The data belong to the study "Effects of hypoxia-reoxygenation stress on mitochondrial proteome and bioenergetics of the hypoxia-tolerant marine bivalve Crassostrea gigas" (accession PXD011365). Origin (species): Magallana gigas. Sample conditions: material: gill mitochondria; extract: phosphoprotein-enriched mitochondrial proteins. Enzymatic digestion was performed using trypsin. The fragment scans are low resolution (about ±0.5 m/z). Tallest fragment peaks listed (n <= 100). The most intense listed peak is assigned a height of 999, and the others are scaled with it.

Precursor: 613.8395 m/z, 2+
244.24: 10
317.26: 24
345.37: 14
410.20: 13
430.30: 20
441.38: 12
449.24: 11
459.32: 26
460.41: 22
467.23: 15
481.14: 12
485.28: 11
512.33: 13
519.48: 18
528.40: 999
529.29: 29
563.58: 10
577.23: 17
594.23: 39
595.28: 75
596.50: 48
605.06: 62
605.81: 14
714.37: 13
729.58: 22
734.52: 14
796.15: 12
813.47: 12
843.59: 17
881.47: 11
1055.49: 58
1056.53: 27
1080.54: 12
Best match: GNPDNISVLGIK
Chance of being right: 99%
Theoretical neutral mass: 1225.6667 Da; Explained intensity: 72%; Backbone bonds with an ion: 3 of 11; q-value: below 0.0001; Measured neutral mass: 1225.664 Da; Order not fixed by the main ion series: G1-N2, P3-N5, I6-L9, G10-K12
Peaks accounted for:
y10^2 528.40
precursor-H2O^2 605.06
y10 1055.49
b6-NH3 594.23
y10 13C 1056.53
y3 317.26
y7 729.58